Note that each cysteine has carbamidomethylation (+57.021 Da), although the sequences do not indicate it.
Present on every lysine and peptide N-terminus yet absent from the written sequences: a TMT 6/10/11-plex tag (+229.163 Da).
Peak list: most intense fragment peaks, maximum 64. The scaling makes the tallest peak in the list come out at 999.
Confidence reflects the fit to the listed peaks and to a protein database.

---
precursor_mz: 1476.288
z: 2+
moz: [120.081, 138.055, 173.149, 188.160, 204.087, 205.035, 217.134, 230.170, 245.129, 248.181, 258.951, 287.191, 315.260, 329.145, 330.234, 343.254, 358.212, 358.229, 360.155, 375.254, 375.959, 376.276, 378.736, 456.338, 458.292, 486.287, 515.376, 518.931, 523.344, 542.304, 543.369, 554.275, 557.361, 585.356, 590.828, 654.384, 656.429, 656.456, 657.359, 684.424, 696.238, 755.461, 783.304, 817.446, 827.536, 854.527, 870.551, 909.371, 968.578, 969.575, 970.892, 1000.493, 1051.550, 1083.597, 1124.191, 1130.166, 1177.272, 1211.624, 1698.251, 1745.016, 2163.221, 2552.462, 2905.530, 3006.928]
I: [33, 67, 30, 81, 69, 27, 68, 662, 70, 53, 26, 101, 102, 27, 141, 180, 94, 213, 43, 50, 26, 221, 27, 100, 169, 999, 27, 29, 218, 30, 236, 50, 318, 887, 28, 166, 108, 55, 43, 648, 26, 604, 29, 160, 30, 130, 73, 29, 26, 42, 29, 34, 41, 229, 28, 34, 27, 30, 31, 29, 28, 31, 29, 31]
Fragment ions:
- 486.287: b_3+
- 585.356: b_4+
- 230.170: intact tag
- 684.424: b_5+
- 755.461: b_6+
- 557.361: a_4+
- 1083.597: b_9+
- 376.276: y_1+
- 523.344: y_2+
- 358.229: b_2+
- 458.292: a_3+
- 654.384: y_3+
- 817.446: y_4+
- 330.234: a_2+
- 854.527: b_7+
- 656.429: a_5+
- 287.191: b_1+
- 358.212: int PFI
- 245.129: int PF
- 217.134: int PF-CO
- 360.155: int DPF
- 657.359: int PFIALD
- 969.575: b_8+ iso1
- 120.081: Imm-F
- 329.145: int VND
- 968.578: b_8+
Possible peptides:
1) GAQVVAVNDPFIALDYMVYMFK selected as M+2: almost certain
Mods: only the fixed ones; Formula: C133[13C]8H215N27[15N]2O35S2; Calculated monoisotopic mass: 2948.5586 Da; Explained intensity: 77%; Measured neutral mass: 2950.561 Da (M+2 peak); Order not fixed by the main ion series: P10-V18

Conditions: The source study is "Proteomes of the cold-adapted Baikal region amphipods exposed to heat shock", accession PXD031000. Sample details: organism: Eulimnogammarus cyaneus; material: whole body; mixed conditions: heat shock (24.6 °C, 24 h), control 6 °C before and after exposition, pooled reference. The protease here was trypsin. The measurements were made on Q Exactive. Peaks come from MaxQuant's processed lists, in which most multiply charged fragments are given as 1+.